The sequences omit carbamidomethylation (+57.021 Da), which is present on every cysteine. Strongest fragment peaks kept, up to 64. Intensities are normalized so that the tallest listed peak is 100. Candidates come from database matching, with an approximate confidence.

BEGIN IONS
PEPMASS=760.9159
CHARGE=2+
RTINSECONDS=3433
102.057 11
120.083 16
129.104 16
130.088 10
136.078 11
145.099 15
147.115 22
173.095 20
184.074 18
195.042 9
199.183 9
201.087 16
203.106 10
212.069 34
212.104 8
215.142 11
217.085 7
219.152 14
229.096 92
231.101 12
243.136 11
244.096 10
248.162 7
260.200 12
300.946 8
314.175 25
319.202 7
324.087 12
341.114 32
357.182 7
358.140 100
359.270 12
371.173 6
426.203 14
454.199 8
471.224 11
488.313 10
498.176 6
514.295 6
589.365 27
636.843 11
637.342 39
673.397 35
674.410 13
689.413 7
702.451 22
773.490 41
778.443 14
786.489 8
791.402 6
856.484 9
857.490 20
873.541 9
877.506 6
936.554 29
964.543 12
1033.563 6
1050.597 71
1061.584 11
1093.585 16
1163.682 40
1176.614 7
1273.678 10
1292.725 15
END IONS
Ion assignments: {"y(1) +K": 147.115, "y(2) +L": 260.200, "y(3) +V": 359.270, "y(4) +E": 488.313, "y(5) +T": 589.365, "y(6) +I": 702.451, "y(7) +A": 773.490, "y(8) +Y": 936.554, "y(9) +N": 1050.597, "y(10) +I": 1163.682, "y(11) +E": 1292.725, "b(2) +NN": 229.096, "b(3) +E": 358.140, "b(4) +I": 471.224, "y(1)-H2O": 129.104, "y(1)-NH3": 130.088, "y(9)-NH3": 1033.563, "b(2)-NH3": 212.069, "b(3)-NH3": 341.114, "b(4)-NH3": 454.199, "TE-CO internal": 203.106, "IT internal": 215.142, "TE internal": 231.101, "EI internal": 243.136, "NE internal": 244.096, "NEI internal": 357.182, "imm(E)": 102.057, "imm(Y)": 136.078}
Matches:
1. NNEINYAITEVLK [almost certain, 99%]
PTMs: none
Chemical formula: C67H109N17O23
Theoretical neutral mass: 1519.7882 Da
Matched intensity: 60%
Cleavages seen: 11 of 12
From protein: DUF1827 family protein (RAK27_07470, A0AAW9K475)
Location: 58-70
Species: Carnobacterium maltaromaticum
Observed mass: 1519.817 Da
Stretches of unproven order: none

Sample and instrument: Sample conditions: material: bacterial cells; medium: meat simulation medium; time: exponential growth phase. Proteins were digested with trypsin. Instrument: Q Exactive HF-X, HCD.